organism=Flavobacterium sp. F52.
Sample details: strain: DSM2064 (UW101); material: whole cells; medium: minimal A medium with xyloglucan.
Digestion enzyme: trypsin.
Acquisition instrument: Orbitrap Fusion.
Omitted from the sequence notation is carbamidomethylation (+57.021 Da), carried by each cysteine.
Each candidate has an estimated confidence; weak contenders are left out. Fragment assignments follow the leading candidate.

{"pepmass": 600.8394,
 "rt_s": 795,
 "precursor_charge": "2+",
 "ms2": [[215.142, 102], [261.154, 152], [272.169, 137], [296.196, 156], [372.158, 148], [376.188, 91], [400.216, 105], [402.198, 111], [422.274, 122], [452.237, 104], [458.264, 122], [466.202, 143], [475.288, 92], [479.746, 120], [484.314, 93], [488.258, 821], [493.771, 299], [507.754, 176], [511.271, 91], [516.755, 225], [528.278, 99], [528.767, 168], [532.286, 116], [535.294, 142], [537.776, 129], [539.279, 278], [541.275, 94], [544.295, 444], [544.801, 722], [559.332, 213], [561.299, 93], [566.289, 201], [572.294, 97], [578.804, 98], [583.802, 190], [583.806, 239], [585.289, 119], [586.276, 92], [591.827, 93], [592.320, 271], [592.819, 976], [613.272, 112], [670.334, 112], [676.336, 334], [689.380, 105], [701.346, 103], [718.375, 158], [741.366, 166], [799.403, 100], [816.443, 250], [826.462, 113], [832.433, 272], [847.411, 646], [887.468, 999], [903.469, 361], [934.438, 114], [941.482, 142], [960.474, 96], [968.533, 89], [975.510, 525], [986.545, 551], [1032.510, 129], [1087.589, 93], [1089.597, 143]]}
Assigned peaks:
422.274: y3 +FKK
559.332: y4 +H
816.443: y6 +QE
887.468: y7 +A
986.545: y8 +V
493.771: y8^2
1087.589: y9 +T
544.295: y9^2
215.142: b2 +IT
799.403: y6-17
968.533: y8-18
535.294: y9-18^2
296.196: b3-18
591.827: prec-18^2
592.320: prec-17^2
400.216: internal-TVAQ
466.202: internal-AQEH
Candidate: ITVAQEHFKK
P(correct): 99%
Mods: none | Elemental formula: C55H89N15O15 | Monoisotopic mass: 1199.6663 Da | Share of listed intensity explained: 30% | Precursor neutral mass: 1199.664 Da
Likely interfering peptide: LLKEQDQISK [z=2] - y4 475.288, b4 484.314, y7 847.411, y8 975.510